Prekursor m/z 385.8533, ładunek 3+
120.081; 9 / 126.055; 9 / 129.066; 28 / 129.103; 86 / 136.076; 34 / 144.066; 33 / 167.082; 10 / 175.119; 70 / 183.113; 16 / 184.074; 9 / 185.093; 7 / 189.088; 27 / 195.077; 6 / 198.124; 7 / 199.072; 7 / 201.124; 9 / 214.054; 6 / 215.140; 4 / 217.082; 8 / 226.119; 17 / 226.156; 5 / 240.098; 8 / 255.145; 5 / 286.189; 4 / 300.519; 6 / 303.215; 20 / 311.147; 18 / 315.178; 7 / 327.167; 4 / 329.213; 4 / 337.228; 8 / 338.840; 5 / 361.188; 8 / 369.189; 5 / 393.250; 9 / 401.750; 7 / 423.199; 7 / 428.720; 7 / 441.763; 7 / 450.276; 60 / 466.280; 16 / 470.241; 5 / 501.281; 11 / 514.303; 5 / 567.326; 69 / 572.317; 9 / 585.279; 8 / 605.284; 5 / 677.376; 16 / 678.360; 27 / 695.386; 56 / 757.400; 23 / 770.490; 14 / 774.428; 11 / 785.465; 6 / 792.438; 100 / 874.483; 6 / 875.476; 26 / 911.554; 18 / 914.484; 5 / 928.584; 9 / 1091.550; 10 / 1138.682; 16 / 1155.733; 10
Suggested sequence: DTM[Oxidation]PQTYKR
ID confidence: confident
Modified residues: oxidation on M3 | Chemical formula: C48H78N14O17S | Calculated monoisotopic mass: 1154.5390 Da | Error: -0.8 ppm | Backbone bonds with an ion: 7 of 8 | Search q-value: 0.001 | Source protein: H2.0-like homeobox protein (HLX, Q14774) | Residues: 266-274 | Organism: Homo sapiens | Measured neutral mass: 1154.538 Da | Residues the ladder does not order: D1-T2
Explained peaks: {"136.076": "Imm-Y", "175.119": "y1", "189.088": "a2", "198.124": "internal PQ-CO", "199.072": "b2-H2O", "217.082": "b2", "226.119": "internal PQ", "286.189": "y2-NH3", "303.215": "y2", "327.167": "internal PQT", "466.280": "y3", "470.241": "y7 2+", "567.326": "y4", "677.376": "y5-H2O", "678.360": "y5-NH3", "695.386": "y5", "774.428": "y6-H2O", "792.438": "y6", "875.476": "y7-CH4SO"}

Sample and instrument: The analysed material came from Homo sapiens. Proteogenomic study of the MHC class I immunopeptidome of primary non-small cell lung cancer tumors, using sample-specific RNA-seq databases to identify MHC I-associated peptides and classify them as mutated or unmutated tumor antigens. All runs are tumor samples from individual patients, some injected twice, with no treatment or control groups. Sample conditions: material: lung tumor tissue; clinical group: non-small cell lung carcinoma; extract: MHC class I immunoprecipitation (W6/32), eluted peptides. Digestion protocol: none (no protease). Instrument used: orbitrap.